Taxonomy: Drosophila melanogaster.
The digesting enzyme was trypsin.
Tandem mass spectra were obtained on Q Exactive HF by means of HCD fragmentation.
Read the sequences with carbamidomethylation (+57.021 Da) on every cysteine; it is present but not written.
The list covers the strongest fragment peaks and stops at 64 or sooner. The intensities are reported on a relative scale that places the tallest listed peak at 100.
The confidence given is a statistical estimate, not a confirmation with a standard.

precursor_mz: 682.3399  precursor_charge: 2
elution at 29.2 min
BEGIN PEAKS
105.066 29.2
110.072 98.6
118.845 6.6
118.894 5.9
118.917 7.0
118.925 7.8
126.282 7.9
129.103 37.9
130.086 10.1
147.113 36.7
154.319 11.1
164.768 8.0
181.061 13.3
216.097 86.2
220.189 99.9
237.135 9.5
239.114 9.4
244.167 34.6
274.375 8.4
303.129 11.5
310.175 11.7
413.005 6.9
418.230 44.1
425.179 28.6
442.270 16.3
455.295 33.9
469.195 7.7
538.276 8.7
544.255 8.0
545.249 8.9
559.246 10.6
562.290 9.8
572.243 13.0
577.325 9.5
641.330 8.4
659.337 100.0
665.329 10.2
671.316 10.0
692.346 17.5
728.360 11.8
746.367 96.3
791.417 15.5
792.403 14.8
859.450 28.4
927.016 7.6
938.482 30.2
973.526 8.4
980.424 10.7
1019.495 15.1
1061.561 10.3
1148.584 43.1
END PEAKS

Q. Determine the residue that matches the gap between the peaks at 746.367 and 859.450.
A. That is a gap of 113.083, so it matches leucine or isoleucine (L/I) (residue mass 113.084).

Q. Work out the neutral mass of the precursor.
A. 1362.665 Da, i.e. (m/z − 1.00728) × 2.

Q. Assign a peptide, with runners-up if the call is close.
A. SQSTTISPGSPSSK
Estimated confidence: high, 99%

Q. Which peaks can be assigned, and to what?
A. 147.113: y1; 418.230: y4; 562.290: y6; 659.337: y7; 746.367: y8; 859.450: y9; 1061.561: y11; 1148.584: y12; 216.097: b2; 303.129: b3; 129.103: y1-H2O; 130.086: y1-NH3; 545.249: y6-NH3; 641.330: y7-H2O; 728.360: y8-H2O

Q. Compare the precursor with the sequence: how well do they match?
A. The error is +1.9 ppm, given a calculated m/z of 682.3386.

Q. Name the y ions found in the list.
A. y1, y4, y6, y7, y8, y9, y11 and y12.

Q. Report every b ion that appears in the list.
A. b2 and b3.